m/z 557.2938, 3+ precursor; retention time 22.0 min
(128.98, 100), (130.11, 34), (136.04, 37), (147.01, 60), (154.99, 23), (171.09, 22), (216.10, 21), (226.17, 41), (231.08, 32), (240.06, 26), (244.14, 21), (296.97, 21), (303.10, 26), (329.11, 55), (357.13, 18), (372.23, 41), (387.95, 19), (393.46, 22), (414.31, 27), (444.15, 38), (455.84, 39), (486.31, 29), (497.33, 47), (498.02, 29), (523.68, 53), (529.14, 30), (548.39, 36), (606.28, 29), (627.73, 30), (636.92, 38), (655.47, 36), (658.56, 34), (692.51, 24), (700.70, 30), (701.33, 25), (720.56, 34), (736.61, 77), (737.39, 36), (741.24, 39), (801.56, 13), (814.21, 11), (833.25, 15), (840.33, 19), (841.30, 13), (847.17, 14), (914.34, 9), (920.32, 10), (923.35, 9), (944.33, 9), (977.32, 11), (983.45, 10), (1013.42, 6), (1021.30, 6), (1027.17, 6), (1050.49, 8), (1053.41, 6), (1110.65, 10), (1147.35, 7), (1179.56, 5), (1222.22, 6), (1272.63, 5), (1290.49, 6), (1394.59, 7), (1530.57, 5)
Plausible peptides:
1. TPAQYDAHELRGAIK | high, 99%
PTMs: none | Chemical formula: C73H116N22O23 | Calculated mass: 1668.8584 Da | Explained intensity: 29% | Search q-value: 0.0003 | Precursor neutral mass: 1668.860 Da
Interpreted peaks: 128.98 -> y_1-H2O, 136.04 -> imm(Y), 147.01 -> y_1, 171.09 -> a_2, 498.02 -> y_9²⁺, 523.68 -> y_14³⁺, 636.92 -> y_11²⁺, 700.70 -> y_12²⁺, 736.61 -> y_13²⁺, 923.35 -> y_8, 1013.42 -> b_9, 1272.63 -> y_11

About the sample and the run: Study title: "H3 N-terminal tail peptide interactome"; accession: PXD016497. The sample was obtained from Xenopus laevis. Conditions of this sample: material: egg extract; extract: biotinylated H3.3 N-terminal tail peptide pull-down, streptavidin beads. Digestion: trypsin. The fragmentation method was HCD, and the measurements were made on Orbitrap Fusion. Low-resolution MS/MS; allow 0.5 m/z on fragment masses.